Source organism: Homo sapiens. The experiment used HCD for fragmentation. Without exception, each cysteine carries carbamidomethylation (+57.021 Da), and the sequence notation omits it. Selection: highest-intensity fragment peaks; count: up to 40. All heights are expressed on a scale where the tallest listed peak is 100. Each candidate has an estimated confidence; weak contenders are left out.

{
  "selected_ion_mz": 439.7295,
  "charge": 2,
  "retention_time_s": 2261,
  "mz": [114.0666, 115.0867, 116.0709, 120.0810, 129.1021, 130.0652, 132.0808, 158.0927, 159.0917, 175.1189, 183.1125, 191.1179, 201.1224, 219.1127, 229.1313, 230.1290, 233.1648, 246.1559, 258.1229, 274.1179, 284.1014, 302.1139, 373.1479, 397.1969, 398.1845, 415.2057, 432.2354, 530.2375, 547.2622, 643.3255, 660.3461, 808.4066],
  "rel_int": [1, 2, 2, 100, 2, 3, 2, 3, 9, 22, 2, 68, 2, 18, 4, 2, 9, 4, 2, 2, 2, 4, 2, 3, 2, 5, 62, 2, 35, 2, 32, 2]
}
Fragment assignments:
ion	m/z
y1 +R	175.1189
y2 +A	246.1559
y3 +W	432.2354
y4 +D	547.2622
y5 +I	660.3461
b2 +AF	219.1127
y1-NH3	158.0927
y2-NH3	229.1313
y3-NH3	415.2057
y4-NH3	530.2375
y5-NH3	643.3255
a2	191.1179
internal WA-CO	230.1290
internal WA	258.1229
internal DW-CO	274.1179
internal DW	302.1139
internal DWA	373.1479
imm. F	120.0810
imm. W	159.0917
Call: AFIDWAR
Assignment confidence: 0.99
Precursor mass error: -0.2 ppm
Backbone bonds with an ion: 5 of 6
Source protein: ERO1-like protein beta (ERO1B, Q86YB8)
Taxon: Homo sapiens